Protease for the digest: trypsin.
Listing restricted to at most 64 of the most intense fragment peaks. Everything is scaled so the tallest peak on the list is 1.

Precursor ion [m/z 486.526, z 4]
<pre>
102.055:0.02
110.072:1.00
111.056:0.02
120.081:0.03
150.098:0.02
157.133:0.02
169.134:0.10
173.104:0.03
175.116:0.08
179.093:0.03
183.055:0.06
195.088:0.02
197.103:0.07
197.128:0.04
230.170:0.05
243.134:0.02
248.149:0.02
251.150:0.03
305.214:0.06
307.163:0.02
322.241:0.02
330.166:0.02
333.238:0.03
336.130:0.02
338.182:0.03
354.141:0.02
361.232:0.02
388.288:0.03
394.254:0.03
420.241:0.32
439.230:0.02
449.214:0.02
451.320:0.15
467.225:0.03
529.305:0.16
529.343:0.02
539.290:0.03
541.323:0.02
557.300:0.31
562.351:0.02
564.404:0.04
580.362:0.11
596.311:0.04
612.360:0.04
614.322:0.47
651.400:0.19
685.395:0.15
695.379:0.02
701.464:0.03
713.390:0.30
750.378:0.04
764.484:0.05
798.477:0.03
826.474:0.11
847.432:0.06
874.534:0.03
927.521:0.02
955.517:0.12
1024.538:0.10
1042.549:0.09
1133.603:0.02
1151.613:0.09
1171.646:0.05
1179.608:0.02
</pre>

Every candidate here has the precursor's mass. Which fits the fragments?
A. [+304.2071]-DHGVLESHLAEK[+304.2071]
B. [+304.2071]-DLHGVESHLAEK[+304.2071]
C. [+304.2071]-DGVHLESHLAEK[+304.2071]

[+304.2071]-DHGVLESHLAEK[+304.2071], candidate A.

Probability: 0.99
Assignments:
110.072 imm H
614.322 b3
420.241 b1
557.300 b2
713.390 b4
651.400 y3
529.305 a2
685.395 a4
451.320 y1
955.517 b6
580.362 y2
826.474 b5
1024.538 b7-H2O
1151.613 a8
1042.549 b7
305.214 whole tag
764.484 y4
596.311 b3-H2O
539.290 b2-H2O
798.477 a5
467.225 int LESH
338.182 int SHL
251.150 int HL
695.379 b4-H2O
1179.608 b8
243.134 int LE
102.055 imm E
562.351 y2-H2O
195.088 int HG
336.130 int ESH-H2O
354.141 int ESH
927.521 a6
330.166 int LES